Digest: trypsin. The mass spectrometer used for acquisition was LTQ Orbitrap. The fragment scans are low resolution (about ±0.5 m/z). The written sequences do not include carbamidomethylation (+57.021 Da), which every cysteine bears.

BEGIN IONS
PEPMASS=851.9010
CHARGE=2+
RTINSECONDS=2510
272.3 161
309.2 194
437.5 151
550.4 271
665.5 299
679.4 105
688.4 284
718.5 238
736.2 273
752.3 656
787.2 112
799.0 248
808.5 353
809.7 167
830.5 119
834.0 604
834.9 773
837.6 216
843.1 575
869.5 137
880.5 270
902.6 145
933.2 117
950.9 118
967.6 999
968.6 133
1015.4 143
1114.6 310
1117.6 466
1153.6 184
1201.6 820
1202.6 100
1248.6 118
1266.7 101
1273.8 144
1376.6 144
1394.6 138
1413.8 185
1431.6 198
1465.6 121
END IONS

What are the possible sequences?
LSDGESFSQSDLQAGR[Label:13C(6)], probability 0.99

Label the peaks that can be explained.
y3 309.2; y4 437.5; y5 550.4; y6 665.5; b7-H2O 718.5; b7 736.2; y7 752.3; precursor-H2O++ 843.1; y8 880.5; y9 967.6; y9 M+1 968.6; y10 1114.6; b11 1153.6; y11 1201.6; y11 M+1 1202.6; b12-H2O 1248.6; b12 1266.7; b13-H2O 1376.6; b13 1394.6; b14 1465.6

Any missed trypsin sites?
No missed cleavages.

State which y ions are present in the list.
y3, y4, y5, y6, y7, y8, y9, y10 and y11.